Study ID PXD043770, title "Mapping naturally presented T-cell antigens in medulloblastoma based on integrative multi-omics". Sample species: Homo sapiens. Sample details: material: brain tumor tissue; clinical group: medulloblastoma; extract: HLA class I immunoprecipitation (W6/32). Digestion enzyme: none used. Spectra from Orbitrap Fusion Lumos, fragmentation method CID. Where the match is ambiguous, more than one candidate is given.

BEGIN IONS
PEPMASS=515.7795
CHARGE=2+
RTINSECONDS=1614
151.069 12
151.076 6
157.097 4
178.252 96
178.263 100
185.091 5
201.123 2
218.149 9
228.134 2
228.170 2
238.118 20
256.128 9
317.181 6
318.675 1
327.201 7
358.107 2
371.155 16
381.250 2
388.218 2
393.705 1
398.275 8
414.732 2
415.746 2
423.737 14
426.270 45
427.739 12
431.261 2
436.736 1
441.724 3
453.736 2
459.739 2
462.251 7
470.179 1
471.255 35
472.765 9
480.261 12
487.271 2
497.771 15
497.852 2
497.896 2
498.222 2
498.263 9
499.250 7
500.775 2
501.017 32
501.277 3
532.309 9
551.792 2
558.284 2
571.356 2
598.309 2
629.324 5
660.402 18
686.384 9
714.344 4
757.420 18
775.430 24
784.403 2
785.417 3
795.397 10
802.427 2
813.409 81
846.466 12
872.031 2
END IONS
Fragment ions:
218.149 → y2
431.261 → y4
532.309 → y5
660.402 → y6
775.430 → y7
388.218 → y7²⁺
846.466 → y8
423.737 → y8²⁺
185.091 → b2
256.128 → b3
371.155 → b4
499.250 → b5
714.344 → b7
813.409 → b8
471.255 → b9²⁺
201.123 → y2-NH3
757.420 → y7-H2O
414.732 → y8-H2O²⁺
238.118 → b3-H2O
795.397 → b8-H2O
462.251 → b9-H2O²⁺
157.097 → a2
228.134 → a3
785.417 → a8
228.170 → internal VK
Proposed sequence: SPADKTNVKA (confidence 99%)
Modifications: none | Theoretical neutral mass: 1029.5455 Da | Mass error: -1.0 ppm | Matched intensity: 43% | Source protein: Hemoglobin subunit alpha (HBA1, P69905) | Residues: 4-13 | Protein's organism: Homo sapiens